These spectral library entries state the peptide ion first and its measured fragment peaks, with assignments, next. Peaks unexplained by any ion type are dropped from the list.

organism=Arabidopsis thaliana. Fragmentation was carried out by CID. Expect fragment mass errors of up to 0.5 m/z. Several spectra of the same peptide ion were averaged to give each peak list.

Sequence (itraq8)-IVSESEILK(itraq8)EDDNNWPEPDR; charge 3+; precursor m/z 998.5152
<pre>
387.2: 18 "y3+"
418.4: 37 "b1+"
517.5: 15 "b2+"
613.3: 55 "y5+"
733.4: 12 "b4+"
799.5: 25 "y6+"
804.5: 14 "b9++"
926.7: 95 "b11++"
949.6: 23 "b6+"
966.8: 20 "y13++"
984.0: 100 "b12++"
1027.5: 92 "y8+"
1028.5: 39 "y8+ isotope"
1062.6: 23 "b7+"
1131.0: 14 "y16++"
1142.6: 63 "y9+"
1143.6: 29 "y9+ isotope"
1191.1: 52 "b15++"
1257.5: 13 "y10+"
1258.6: 12 "y10+ isotope"
1288.7: 76 "y19++"
1295.4: 13 "b17-H2O++"
1304.5: 32 "b17++"
1410.3: 21 "b19++"
</pre>
Match confidence: 99%

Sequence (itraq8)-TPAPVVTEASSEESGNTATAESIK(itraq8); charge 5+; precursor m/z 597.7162
<pre>
406.3: 25 "b1+"
451.3: 100 "y1+"
564.4: 34 "y2+"
565.4: 16 "y2+ isotope"
574.4: 55 "b3+"
575.5: 24 "b3+ isotope"
648.6: 36 "y10++"
671.4: 18 "b4+"
756.4: 38 "y12++"
820.8: 14 "y13++"
</pre>
Match confidence: 99%